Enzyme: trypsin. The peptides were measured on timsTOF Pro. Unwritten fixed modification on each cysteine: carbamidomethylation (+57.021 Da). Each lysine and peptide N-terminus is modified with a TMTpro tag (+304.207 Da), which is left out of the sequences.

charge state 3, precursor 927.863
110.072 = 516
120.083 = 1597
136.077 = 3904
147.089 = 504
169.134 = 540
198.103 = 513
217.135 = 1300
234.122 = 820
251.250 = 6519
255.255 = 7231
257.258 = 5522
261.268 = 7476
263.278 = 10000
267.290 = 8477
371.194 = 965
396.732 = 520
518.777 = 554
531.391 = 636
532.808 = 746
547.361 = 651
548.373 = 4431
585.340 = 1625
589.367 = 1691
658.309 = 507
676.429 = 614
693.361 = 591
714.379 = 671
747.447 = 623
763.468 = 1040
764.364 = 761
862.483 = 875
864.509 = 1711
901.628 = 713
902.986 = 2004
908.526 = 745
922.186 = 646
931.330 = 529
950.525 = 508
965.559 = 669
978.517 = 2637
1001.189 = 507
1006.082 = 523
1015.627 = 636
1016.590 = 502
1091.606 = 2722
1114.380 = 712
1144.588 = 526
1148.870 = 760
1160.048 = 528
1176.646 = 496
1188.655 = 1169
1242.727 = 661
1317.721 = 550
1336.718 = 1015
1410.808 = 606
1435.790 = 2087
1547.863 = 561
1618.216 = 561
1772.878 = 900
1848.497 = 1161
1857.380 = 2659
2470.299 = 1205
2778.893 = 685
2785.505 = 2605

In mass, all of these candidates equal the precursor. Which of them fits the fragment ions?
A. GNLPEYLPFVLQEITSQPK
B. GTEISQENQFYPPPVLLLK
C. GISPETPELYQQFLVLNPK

A (GNLPEYLPFVLQEITSQPK).

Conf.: firm
Peaks accounted for:
| m/z | ion |
|---|---|
| 120.083 | imm F |
| 136.077 | imm Y |
| 371.194 | int LQE |
| 548.373 | y2 |
| 585.340 | int PFVLQ |
| 589.367 | b3 |
| 676.429 | y3 |
| 714.379 | int PFVLQE |
| 763.468 | y4 |
| 864.509 | y5 |
| 922.186 | precursor-NH3+++ |
| 950.525 | a6 |
| 978.517 | b6 |
| 1091.606 | b7 |
| 1188.655 | b8 |
| 1317.721 | b9-H2O |
| 1547.863 | b11 |